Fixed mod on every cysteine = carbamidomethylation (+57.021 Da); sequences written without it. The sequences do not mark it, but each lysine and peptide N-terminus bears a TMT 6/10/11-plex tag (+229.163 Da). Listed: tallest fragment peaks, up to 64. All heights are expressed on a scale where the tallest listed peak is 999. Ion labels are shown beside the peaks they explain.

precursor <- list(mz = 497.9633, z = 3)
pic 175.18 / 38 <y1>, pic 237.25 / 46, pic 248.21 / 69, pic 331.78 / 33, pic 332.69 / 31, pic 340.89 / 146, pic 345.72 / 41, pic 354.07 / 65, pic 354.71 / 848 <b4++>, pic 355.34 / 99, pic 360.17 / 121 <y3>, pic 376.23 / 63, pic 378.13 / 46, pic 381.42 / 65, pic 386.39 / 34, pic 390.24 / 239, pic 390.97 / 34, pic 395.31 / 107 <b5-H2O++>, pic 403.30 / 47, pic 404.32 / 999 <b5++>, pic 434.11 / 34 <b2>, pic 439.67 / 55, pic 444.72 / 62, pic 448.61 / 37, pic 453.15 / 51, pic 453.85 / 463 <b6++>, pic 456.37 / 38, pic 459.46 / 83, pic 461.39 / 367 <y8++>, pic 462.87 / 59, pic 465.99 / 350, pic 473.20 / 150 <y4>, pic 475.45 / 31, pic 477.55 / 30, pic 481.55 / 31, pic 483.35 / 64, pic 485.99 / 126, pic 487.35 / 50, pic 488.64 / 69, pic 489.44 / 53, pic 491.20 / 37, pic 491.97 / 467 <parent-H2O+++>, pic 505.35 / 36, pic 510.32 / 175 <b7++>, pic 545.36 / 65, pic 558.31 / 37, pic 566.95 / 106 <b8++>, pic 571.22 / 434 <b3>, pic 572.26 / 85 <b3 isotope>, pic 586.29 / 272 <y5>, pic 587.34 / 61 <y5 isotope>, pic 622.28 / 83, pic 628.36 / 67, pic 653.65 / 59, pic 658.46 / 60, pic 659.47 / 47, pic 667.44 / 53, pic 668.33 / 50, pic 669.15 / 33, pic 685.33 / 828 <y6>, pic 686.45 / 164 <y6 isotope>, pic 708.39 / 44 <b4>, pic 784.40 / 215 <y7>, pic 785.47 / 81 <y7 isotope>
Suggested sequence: FGHHVVIIGQR [very high, 99%]
Mods: only the fixed ones; Calculated mass: 1490.8673 Da; Bond coverage: 8 of 10; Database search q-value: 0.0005; Source protein: 40S ribosomal protein S7 (PAPYR_4824, A0ABQ8UJ93); Position in protein: 88-98; Organism: Paratrimastix pyriformis

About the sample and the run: The sample was sourced from Paratrimastix pyriformis. Conditions of this sample: material: cells; tmt channels: differential centrifugation subcellular fractions (LOPIT). Proteins were cut into peptides with trypsin. Spectra were acquired by CID fragmentation; the instrument was Orbitrap Fusion. Expect fragment mass errors of up to 0.5 m/z.